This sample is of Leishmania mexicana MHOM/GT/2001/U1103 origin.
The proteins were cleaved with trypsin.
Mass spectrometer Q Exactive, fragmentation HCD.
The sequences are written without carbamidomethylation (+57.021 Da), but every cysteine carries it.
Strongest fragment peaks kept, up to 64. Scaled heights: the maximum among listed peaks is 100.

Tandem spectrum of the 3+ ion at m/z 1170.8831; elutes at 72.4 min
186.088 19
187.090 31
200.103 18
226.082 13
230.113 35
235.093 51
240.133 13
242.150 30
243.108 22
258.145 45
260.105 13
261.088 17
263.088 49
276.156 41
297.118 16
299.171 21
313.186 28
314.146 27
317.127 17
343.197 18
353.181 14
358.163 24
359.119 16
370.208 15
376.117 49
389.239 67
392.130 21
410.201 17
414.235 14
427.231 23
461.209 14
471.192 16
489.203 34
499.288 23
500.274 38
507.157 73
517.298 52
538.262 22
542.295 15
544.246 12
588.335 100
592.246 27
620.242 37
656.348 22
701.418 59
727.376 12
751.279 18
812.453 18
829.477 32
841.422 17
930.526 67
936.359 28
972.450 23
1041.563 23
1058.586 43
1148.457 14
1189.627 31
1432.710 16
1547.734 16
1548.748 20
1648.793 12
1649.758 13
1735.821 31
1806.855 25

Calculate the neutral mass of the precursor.
By the relation M = (m/z − 1.00728) × 3, M is 3509.627 Da.

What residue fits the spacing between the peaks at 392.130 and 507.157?
Taking the difference yields 115.027, in agreement with aspartate (D), residue mass 115.027.

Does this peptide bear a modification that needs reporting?
Negative.

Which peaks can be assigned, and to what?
[(276.156, "y2"), (389.239, "y3"), (517.298, "y4"), (588.335, "y5"), (701.418, "y6"), (829.477, "y7"), (930.526, "y8"), (1058.586, "y9"), (1189.627, "y10"), (1432.710, "y12"), (1547.734, "y13"), (1648.793, "y14"), (1735.821, "y15"), (1806.855, "y16"), (263.088, "b2"), (392.130, "b3"), (507.157, "b4"), (620.242, "b5"), (751.279, "b6"), (936.359, "b8"), (258.145, "y2-H2O"), (499.288, "y4-H2O"), (500.274, "y4-NH3"), (812.453, "y7-NH3"), (1041.563, "y9-NH3"), (235.093, "a2"), (592.246, "a5"), (186.088, "internal NA"), (200.103, "internal AQ"), (230.113, "internal TQ"), (242.150, "internal QI"), (243.108, "internal QN"), (260.105, "internal QM"), (261.088, "internal ME"), (299.171, "internal NAL"), (313.186, "internal QLA"), (314.146, "internal QNA"), (317.127, "internal MNA"), (343.197, "internal TQI"), (358.163, "internal EDI"), (359.119, "internal DDQ"), (370.208, "internal QIQ"), (376.117, "internal MED"), (414.235, "internal ATQI"), (427.231, "internal IQNA"), (489.203, "internal MEDI"), (1548.748, "y13 13C")]

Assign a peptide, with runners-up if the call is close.
MMEDIMNATQIQNALASTDDQMQTQLAQLEK
Confidence in the match: very high, 99%
Also possible: none found

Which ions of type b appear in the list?
b2, b3, b4, b5, b6 and b8.

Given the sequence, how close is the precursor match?
Taking 1170.8788 as the calculated m/z, the error equals +3.7 ppm.

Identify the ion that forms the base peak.
That peak, m/z 588.335, is y5: the last 5 residues (AQLEK), charge 1+.